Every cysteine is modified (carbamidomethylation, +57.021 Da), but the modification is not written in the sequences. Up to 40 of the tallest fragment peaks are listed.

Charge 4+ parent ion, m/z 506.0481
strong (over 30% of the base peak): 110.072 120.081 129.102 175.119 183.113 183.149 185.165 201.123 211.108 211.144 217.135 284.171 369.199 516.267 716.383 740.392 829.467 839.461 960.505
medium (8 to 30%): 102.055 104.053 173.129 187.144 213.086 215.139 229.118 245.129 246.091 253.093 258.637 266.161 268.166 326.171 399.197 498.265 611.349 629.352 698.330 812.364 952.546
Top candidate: VLKLEGGSLATIVEIVDHK
Chance of being right: 0.90
Modified residues: none | Chemical formula: C91H157N23O28 | Calculated mass: 2020.1568 Da | Error: +3.2 ppm | Cleavages seen: 7 of 18 | From protein: Ribosomal protein L14 (NCU00634, Q7SI18) | Organism: Neurospora crassa | Residues whose order the peaks leave open: V1-T11, H18-K19
Annotation:
E immonium 102.055
H immonium 110.072
y1-H2O 129.102
a2 185.165
y2-H2O 266.161
y2 284.171
y3 399.197
y4 498.265
y5 611.349
y6 740.392
y7 839.461
y8 952.546

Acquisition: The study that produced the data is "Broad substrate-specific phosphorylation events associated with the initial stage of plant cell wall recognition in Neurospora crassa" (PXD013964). Sample organism: Neurospora crassa. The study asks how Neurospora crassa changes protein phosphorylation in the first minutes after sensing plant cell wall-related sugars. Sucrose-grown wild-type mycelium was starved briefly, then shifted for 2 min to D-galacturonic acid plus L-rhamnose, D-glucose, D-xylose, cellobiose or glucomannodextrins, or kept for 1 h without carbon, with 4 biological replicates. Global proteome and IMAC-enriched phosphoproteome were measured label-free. Sample conditions: strain: FGSC 2489; genotype: wild type; medium: Vogel's salts, pre-grown on 2% sucrose; treatment: glucomannodextrins; dose: 2 mM; time: 2 minute. The proteins were cleaved with trypsin. Recorded on Q Exactive.